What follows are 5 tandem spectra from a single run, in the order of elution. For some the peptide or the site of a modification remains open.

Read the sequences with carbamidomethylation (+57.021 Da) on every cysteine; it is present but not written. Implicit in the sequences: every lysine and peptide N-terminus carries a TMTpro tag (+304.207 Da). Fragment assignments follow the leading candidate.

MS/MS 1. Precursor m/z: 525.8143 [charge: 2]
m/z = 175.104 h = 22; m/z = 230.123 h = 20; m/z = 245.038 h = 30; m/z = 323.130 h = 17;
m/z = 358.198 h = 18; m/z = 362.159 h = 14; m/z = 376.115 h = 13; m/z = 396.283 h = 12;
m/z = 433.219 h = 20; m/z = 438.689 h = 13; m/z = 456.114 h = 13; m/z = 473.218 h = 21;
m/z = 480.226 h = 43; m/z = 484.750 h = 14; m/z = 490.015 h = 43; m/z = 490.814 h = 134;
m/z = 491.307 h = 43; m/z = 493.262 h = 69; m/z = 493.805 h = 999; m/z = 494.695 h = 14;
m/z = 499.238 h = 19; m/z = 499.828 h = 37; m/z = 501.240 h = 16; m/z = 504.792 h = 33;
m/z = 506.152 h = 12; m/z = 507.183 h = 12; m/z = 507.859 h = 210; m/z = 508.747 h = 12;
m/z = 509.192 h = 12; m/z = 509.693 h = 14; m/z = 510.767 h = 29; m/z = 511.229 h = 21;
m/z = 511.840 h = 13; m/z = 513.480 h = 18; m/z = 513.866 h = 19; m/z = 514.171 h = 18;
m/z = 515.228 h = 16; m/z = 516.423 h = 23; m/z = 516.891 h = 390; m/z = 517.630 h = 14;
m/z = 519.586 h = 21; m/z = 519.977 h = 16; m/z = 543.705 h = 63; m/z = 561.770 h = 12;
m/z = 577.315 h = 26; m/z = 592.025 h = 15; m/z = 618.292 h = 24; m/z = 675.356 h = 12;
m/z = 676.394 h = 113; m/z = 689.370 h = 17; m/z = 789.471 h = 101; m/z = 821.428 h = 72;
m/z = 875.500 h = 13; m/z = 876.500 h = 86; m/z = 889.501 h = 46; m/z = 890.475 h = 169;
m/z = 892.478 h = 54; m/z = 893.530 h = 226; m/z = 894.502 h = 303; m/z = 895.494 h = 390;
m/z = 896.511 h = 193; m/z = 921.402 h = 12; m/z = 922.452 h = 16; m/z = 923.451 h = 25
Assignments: 676.394: b5; 789.471: b6; 876.500: b7; 577.315: b4; 358.198: y3-NH3; 689.370: y7
Peptide matches: {"GAGSVISR": "fair", "GISNLSR": "speculative"}

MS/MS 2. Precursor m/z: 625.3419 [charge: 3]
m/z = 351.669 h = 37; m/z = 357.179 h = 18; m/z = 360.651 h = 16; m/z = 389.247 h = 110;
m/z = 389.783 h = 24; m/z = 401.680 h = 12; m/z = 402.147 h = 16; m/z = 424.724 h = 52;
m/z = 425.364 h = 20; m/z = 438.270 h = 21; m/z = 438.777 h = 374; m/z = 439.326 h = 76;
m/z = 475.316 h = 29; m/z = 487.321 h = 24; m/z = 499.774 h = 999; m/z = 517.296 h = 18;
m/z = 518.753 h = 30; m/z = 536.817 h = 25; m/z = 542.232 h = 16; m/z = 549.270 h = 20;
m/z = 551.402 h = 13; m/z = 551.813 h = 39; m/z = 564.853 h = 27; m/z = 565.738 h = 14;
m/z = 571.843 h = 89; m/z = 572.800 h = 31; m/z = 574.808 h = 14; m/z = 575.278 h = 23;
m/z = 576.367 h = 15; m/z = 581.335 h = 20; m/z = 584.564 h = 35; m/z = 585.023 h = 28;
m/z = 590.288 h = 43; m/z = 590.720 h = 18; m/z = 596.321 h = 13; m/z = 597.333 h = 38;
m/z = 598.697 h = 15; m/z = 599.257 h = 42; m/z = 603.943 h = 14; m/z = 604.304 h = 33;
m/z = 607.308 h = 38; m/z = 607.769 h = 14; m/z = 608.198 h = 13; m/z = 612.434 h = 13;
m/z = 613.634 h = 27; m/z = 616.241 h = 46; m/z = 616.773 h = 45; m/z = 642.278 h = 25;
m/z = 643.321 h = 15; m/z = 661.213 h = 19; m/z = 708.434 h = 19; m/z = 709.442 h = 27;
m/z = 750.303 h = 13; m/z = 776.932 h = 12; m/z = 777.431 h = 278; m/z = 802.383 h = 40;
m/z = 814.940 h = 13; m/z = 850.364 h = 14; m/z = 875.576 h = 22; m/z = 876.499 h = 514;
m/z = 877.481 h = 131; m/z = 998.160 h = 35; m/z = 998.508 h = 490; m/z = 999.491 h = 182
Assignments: 876.499: b7; 998.508: y9; 777.431: b6; 802.383: y7; 475.316: b2; 357.179: y3-H2O; 576.367: b3
Peptide matches: {"AVTSGGVPVCPVAEAR": "good"}
Share of listed intensity explained: 30%; Bond coverage: 5 of 15; Source protein: Putative oxidoreductase (KY5_6963, A0A291QJU1)

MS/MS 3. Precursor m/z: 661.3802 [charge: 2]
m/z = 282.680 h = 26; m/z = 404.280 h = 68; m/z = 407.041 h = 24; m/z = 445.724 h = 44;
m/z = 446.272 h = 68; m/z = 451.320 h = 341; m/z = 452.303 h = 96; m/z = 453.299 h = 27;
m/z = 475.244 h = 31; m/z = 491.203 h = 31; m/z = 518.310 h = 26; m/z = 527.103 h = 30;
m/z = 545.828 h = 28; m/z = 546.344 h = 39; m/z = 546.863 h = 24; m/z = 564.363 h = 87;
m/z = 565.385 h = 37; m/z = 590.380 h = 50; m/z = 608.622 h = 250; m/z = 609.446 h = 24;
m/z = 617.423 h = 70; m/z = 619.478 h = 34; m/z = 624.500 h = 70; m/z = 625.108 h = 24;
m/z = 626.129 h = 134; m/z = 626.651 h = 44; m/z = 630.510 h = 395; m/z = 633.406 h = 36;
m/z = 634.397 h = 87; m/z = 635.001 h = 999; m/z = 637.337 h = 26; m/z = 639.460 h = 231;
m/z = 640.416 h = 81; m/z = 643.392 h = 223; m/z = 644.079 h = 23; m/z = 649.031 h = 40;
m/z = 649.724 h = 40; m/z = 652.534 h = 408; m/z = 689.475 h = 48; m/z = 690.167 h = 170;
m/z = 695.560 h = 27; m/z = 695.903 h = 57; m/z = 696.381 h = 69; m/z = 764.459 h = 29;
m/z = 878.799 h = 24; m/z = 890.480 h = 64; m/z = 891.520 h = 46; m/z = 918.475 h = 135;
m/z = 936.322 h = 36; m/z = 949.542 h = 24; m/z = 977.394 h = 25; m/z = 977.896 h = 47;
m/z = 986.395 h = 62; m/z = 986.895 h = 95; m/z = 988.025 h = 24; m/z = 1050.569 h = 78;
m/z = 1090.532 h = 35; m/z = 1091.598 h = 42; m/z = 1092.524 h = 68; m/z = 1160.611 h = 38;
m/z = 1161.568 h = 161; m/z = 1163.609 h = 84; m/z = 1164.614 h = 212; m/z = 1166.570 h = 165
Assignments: 918.475: y8; 1050.569: b7; 404.280: b1; 764.459: b4; 949.542: b6
Peptide matches: {"VNVFNATPR": "good"}
Share of listed intensity explained: 5%; Bond coverage: 4 of 8; Source protein: LytR/CpsA/Psr regulator C-terminal domain-containing protein (KY5_3922, A0A291QAV7)

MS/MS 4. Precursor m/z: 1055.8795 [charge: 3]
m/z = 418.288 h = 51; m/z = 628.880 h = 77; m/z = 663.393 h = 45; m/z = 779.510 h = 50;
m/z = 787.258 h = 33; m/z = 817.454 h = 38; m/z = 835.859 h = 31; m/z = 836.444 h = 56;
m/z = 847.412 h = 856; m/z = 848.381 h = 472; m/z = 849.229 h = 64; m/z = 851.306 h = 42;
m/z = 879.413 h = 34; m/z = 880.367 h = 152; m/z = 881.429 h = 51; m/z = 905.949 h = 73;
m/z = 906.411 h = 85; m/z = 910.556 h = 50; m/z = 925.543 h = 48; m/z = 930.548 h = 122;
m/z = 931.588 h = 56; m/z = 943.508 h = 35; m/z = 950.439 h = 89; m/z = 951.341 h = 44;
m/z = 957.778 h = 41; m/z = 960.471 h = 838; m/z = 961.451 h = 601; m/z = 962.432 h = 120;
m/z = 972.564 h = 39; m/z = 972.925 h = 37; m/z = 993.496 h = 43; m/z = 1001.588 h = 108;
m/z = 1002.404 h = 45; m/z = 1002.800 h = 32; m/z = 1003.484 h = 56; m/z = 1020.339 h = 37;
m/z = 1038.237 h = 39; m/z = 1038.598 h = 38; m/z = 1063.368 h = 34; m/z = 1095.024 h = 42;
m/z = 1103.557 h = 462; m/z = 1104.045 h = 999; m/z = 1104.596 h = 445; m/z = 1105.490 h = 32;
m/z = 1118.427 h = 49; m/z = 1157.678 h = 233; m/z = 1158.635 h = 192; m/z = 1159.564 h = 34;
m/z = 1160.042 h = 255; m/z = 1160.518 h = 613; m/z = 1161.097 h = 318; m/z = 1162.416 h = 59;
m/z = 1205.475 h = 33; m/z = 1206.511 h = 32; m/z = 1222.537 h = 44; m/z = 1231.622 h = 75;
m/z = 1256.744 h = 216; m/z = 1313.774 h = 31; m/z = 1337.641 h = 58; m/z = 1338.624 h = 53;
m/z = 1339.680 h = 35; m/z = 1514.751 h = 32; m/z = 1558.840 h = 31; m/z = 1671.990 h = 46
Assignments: 847.412: y7; 960.471: y8; 1157.678: b10; 1256.744: b11; 930.548: b7; 1001.588: b8; 1337.641: y11; 1338.624: y11 13C; 418.288: b1; 817.454: b6; 1313.774: b12
Peptide matches: {"IAAADALAGVVGDELSADYVIPSPFDER": "good"}
Share of listed intensity explained: 28%; Bond coverage: 10 of 27; Source protein: NAD-dependent malic enzyme (KY5_5403, A0A291QFD9)

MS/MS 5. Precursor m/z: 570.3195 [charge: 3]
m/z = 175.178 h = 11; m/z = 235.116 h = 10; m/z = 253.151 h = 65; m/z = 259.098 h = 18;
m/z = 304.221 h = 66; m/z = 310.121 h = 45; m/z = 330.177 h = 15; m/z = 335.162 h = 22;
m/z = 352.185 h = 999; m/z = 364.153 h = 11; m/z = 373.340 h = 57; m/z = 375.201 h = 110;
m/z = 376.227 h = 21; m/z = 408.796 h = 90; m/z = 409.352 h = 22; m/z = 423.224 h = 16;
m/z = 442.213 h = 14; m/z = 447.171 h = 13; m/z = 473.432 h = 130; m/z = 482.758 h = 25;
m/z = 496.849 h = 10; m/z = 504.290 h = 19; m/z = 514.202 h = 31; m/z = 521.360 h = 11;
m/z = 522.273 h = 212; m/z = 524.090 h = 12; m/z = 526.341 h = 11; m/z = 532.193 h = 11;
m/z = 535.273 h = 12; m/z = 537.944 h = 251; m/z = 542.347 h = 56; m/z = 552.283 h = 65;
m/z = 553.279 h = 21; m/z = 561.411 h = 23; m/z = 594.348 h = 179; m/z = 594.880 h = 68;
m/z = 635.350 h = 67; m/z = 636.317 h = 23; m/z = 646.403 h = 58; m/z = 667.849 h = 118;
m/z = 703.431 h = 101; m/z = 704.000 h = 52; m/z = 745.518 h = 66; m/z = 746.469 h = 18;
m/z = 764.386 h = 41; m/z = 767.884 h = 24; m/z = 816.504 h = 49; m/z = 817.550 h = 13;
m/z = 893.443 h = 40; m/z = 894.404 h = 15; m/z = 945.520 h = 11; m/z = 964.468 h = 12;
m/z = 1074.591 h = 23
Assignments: 522.273: y4; 375.201: y3; 635.350: y5; 646.403: b3; 816.504: b5; 764.386: y6; 893.443: y7; 482.758: y8²⁺; 1074.591: b7; 964.468: y8; 945.520: b6
Peptide matches: {"VLEVAEELFAER": "firm"}
Share of listed intensity explained: 19%; Bond coverage: 7 of 11; Source protein: Transcriptional regulator, TetR family (KY5_7860, A0A291QMU5)

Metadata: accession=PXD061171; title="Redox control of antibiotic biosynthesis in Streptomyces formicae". Species of origin: Streptomyces formicae. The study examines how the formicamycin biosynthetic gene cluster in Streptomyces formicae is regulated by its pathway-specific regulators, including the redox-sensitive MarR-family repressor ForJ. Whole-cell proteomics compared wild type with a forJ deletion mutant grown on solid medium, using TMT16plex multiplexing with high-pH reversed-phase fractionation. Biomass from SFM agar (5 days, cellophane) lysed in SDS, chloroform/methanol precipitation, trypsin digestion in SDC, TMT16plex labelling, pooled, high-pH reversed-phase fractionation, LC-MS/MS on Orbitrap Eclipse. Experimental condition: material: whole-cell biomass; medium: SFM agar; time: 5 days growth. Proteins were cut into peptides with trypsin. Spectra were acquired by CID fragmentation; the instrument was Orbitrap Eclipse.